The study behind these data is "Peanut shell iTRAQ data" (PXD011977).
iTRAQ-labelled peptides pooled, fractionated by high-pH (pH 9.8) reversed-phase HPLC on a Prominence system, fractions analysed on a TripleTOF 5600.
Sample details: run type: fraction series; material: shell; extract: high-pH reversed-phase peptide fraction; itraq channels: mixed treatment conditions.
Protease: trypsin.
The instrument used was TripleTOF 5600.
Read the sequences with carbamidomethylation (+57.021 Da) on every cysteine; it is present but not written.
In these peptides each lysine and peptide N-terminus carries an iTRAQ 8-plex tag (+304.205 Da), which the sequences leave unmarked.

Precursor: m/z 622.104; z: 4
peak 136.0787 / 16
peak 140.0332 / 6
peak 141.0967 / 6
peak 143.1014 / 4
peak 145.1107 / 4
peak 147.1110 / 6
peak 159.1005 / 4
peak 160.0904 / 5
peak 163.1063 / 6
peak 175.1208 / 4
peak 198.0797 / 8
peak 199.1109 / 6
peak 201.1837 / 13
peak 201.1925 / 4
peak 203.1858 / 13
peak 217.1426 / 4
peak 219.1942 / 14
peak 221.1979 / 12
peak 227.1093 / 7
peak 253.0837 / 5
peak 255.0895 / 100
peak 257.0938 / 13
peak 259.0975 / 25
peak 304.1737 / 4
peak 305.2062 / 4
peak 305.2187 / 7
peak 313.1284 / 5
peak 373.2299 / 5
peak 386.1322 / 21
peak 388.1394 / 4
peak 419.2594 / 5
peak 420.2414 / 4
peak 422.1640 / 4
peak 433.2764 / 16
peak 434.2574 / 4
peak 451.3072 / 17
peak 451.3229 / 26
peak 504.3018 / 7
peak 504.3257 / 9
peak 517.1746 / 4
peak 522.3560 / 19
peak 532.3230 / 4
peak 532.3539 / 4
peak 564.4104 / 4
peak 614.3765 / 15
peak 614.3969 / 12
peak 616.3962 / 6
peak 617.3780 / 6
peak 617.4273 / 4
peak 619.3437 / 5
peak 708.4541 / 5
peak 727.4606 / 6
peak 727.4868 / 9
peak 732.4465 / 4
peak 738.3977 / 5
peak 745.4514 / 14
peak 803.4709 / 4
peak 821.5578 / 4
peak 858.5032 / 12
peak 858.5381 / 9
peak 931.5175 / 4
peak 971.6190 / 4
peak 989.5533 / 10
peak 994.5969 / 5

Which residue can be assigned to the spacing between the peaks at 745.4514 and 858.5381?
Taking the difference yields 113.0867, in agreement with leucine or isoleucine (L/I), residue mass 113.0841.

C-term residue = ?
Lysine (K)

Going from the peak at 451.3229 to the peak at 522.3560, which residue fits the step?
Taking the difference yields 71.0331, in agreement with alanine (A), residue mass 71.0371.

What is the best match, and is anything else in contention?
#1 QALQLLQDNYPEFVAK (0.99)

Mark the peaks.
433.28 (b1), 451.32 (y1), 504.30 (b2), 522.36 (y2), 745.45 (b4), 858.54 (b5), 971.62 (b6), 994.60 (y6)